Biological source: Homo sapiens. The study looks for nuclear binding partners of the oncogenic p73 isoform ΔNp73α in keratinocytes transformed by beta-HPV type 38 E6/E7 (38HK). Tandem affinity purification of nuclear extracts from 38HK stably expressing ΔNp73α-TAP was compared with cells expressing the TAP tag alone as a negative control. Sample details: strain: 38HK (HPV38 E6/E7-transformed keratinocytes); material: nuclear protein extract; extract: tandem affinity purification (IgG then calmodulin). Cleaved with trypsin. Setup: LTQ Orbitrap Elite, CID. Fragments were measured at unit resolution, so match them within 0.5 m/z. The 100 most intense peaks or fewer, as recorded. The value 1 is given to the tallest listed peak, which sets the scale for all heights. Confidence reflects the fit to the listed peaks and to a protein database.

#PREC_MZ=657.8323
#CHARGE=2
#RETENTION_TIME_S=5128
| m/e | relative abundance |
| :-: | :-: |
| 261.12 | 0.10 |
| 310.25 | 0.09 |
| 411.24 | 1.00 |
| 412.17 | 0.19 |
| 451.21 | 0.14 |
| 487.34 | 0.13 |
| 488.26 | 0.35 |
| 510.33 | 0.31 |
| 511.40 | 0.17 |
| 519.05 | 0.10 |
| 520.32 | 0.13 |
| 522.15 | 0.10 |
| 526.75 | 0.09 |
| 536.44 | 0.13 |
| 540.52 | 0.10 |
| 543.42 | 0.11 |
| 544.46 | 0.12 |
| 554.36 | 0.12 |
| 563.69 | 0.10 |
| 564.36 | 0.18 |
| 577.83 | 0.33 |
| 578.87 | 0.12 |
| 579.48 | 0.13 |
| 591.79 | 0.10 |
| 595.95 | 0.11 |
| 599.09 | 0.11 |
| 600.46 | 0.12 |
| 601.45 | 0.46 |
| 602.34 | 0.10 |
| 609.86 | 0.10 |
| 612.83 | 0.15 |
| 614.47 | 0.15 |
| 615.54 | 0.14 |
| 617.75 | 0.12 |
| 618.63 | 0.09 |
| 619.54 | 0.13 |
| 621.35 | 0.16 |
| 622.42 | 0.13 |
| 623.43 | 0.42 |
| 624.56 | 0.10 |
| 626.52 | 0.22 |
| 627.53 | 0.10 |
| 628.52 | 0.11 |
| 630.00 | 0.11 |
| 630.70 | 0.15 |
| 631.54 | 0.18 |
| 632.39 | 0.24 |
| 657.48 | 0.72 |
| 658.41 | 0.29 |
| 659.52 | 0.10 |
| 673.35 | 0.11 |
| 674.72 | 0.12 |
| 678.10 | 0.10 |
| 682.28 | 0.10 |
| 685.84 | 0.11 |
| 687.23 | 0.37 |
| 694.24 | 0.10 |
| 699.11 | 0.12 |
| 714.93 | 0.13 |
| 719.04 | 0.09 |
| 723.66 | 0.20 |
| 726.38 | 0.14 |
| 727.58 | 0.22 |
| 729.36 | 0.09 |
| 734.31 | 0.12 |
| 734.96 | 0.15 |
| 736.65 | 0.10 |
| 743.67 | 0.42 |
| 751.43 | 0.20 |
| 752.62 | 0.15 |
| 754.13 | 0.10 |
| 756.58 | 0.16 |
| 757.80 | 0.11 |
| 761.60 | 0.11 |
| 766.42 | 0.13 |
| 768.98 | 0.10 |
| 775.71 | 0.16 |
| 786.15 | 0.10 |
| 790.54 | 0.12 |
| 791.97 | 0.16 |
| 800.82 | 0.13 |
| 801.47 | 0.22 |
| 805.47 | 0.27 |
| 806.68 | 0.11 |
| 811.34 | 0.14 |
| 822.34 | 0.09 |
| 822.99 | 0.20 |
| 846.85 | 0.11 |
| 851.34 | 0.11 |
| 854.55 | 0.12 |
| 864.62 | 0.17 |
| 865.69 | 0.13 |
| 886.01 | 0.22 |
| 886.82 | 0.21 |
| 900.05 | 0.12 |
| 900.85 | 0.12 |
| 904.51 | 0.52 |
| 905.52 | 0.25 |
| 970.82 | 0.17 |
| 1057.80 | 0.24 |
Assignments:
310.25: y2 +YK
411.24: y3 +T
510.33: y4 +V
623.43: y5 +L
751.43: y6 +Q
864.62: y7 +L
451.21: b3 +[+43.0058]-DYE
564.36: b4 +L
805.47: b6 +QL
904.51: b7 +V
412.17: y3 isotope
624.56: y5 isotope
905.52: b7 isotope
Assignment: [+43.0058]-DYELQLVTYK
Chance of being right: 85%
Calculated monoisotopic mass: 1313.6503 Da; Precursor error: -0.2 ppm; Explained intensity: 22%; Cleavages seen: 6 of 9; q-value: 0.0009; Neutral mass: 1313.650 Da